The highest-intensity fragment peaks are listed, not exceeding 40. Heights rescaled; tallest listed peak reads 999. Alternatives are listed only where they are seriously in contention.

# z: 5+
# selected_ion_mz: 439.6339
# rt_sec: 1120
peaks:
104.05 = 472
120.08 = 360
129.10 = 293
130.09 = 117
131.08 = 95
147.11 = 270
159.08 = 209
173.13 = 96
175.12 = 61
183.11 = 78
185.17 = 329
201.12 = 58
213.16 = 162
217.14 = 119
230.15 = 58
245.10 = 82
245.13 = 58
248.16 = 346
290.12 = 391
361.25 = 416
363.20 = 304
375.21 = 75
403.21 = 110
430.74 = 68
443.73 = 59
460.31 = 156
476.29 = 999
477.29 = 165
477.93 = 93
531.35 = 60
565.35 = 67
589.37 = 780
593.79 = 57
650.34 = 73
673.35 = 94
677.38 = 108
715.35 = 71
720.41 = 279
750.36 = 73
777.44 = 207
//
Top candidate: VIAHDHVNQGDKDFSAVLTK
Reliability: very strong, 99%
PTMs: none
Elemental formula: C96H152N28O31
Theoretical neutral mass: 2193.1178 Da
Mass error: +7.0 ppm
Intensity explained: 37%
Protein: Branched-chain amino acid ABC transporter substrate-binding protein (C3Y92_19645, A0A4P6HPU2)
Neutral mass: 2193.133 Da
Order taken from the database: V1-I2, A3-H6, V7-N8, Q9-G10, K12-D13, F14-S15
Assignments: [(147.11, "y1"), (248.16, "y2"), (361.25, "y3"), (460.31, "y4"), (531.35, "y5"), (375.21, "y10 3+"), (213.16, "b2"), (673.35, "b6"), (443.73, "b8 2+"), (593.79, "b11 2+"), (715.35, "b13 2+"), (129.10, "y1-H2O"), (130.09, "y1-NH3"), (230.15, "y2-H2O"), (185.17, "a2"), (120.08, "imm(F)")]

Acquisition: Conditions of this sample: material: cells; genotype: wild type; treatment: electron donor: methanol; dose: 20 mM; medium: sulfate basal medium with cobalt and vitamin B12; time: mid-exponential phase. For digestion, trypsin was used. Data were collected with HCD fragmentation on Orbitrap Exploris 480.